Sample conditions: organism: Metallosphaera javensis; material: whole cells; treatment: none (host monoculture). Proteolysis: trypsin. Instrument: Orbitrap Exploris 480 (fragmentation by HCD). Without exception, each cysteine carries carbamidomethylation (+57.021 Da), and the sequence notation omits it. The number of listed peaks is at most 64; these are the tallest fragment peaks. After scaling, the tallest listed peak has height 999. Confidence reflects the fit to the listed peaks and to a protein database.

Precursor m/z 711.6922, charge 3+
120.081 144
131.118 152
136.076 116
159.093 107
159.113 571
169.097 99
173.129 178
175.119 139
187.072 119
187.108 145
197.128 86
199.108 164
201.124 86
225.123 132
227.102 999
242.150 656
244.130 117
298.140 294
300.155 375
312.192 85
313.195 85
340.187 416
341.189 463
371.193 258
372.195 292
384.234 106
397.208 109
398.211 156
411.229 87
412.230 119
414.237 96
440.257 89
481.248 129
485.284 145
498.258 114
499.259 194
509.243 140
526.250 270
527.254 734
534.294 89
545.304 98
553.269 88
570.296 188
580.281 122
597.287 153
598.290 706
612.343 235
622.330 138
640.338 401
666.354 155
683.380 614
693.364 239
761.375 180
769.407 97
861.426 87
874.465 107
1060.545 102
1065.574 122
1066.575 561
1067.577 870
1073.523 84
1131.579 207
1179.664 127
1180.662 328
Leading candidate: SVDSIYSHIAWLTDIEQR
Match confidence: 0.90
Mods: none; Formula: C95H145N25O31; Precursor error: +0.4 ppm; Explained intensity: 13%; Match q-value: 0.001; Measured neutral mass: 2132.055 Da; Residues whose order the peaks leave open: S1-V2, D3-I9, T13-D14, I15-Q17
Annotation:
imm(Y)	136.076
imm(W)	159.093
a2+	159.113
b2-H2O+	169.097
y1+	175.119
b2+	187.108
y4+	545.304
y6+	761.375
y7+	874.465
y8+	1060.545
b10+	1073.523
y9+	1131.579